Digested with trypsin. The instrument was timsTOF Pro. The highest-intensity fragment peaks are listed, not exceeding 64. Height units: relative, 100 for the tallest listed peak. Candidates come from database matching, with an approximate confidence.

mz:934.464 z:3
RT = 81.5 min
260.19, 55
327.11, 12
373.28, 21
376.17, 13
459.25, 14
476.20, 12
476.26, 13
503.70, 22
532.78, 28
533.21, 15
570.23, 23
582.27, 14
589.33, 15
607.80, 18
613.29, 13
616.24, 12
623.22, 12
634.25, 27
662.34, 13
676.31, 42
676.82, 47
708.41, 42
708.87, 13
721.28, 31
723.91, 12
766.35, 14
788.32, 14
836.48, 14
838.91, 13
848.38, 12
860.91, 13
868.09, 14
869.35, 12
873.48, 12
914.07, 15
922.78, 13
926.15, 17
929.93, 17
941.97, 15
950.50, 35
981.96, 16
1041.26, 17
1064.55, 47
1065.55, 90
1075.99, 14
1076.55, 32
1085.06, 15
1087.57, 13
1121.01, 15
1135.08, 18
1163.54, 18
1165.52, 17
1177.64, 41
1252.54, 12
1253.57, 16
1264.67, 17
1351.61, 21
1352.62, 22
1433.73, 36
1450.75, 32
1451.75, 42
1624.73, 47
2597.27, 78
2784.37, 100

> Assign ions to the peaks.
m/z 260.19: y2
m/z 373.28: y3
m/z 708.41: y6
m/z 836.48: y7
m/z 950.50: y8
m/z 1064.55: y9
m/z 532.78: y9²⁺
m/z 1177.64: y10
m/z 589.33: y10²⁺
m/z 1264.67: y11
m/z 1450.75: y12
m/z 1135.08: y20²⁺
m/z 533.21: b5
m/z 634.25: b6
m/z 721.28: b7
m/z 1252.54: b12
m/z 1351.61: b13
m/z 1624.73: b15
m/z 1433.73: y12-NH3
m/z 616.24: b6-H2O
m/z 1352.62: b13 isotope
m/z 1451.75: y12 isotope

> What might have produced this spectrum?
TSPSC(+57.02)TSFSSPIVWSINNQGMFILK
Certainty: 0.99

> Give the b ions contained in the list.
b5, b6, b7, b12, b13 and b15.

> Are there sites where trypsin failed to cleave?
None.

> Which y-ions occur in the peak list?
y2, y3, y6, y7, y8, y9, y10, y11, y12 and y20.